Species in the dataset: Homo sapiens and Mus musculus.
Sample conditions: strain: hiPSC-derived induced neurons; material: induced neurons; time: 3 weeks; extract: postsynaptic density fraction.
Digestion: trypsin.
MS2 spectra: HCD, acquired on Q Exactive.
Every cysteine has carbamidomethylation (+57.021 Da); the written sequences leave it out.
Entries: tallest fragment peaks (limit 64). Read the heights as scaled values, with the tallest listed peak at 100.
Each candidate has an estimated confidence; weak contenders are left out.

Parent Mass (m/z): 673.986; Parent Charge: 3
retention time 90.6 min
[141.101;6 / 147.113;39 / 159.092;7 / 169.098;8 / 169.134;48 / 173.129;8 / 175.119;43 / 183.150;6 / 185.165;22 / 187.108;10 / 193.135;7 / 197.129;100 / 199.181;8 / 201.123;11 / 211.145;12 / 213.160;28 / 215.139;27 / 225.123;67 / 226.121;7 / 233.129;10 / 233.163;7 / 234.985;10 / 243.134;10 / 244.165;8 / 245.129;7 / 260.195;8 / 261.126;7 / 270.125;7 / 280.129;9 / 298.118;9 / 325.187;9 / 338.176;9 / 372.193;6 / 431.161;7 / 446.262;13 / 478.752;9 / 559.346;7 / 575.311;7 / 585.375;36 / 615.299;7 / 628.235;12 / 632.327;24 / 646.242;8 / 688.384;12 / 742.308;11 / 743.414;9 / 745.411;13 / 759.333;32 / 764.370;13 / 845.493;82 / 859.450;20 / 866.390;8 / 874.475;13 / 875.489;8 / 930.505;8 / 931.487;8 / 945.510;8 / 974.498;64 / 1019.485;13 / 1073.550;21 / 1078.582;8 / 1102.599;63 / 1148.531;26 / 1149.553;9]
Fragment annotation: 147.113 y1 | 159.092 immonium W | 260.195 y2 | 298.118 b2-H2O | 431.161 b3 | 615.299 y5-NH3 | 628.235 b5-H2O | 632.327 y5 | 646.242 b5 | 742.308 b6-NH3 | 745.411 y6 | 759.333 b6 | 859.450 y7 | 1019.485 y8 | 1148.531 y9
Best candidate: (ac)-SWDTNLIECNLDQELK
Assignment confidence: probable, 90%
Other candidates: none close
PTMs: acetylation on the N-terminus
Formula: C86H134N22O32S
Matched intensity: 20%
Bonds covered: 10 of 15
Measured neutral mass: 2018.936 Da